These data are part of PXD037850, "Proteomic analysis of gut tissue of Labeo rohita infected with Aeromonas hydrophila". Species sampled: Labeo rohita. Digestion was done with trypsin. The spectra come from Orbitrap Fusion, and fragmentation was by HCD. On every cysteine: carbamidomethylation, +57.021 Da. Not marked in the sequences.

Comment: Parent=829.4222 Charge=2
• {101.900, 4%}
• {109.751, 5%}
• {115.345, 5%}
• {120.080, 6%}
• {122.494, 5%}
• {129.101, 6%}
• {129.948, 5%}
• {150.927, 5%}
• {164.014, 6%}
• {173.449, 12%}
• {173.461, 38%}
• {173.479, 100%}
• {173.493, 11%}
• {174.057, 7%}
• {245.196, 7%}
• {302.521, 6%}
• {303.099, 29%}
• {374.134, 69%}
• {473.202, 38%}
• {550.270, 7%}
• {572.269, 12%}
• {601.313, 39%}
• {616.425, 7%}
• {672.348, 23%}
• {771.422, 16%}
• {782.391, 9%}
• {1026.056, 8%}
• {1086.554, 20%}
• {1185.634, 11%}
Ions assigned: 601.313 -> y5; 672.348 -> y6 +A; 771.422 -> y7 +V; 1086.554 -> y10 +SDI; 1185.634 -> y11 +V; 174.057 -> b1 +(+42.01)-M; 303.099 -> b2 +E; 374.134 -> b3 +A; 473.202 -> b4 +V; 572.269 -> b5 +V; 129.101 -> y1-H2O
Sequence: (+42.01)-MEAVVSDIVAPEDLK [firm]
Chemical formula: C72H120N16O26S | Calculated mass: 1656.8280 Da | Explained intensity: 52% | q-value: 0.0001 | Order not fixed by the main ion series: S6-I8, P11-K15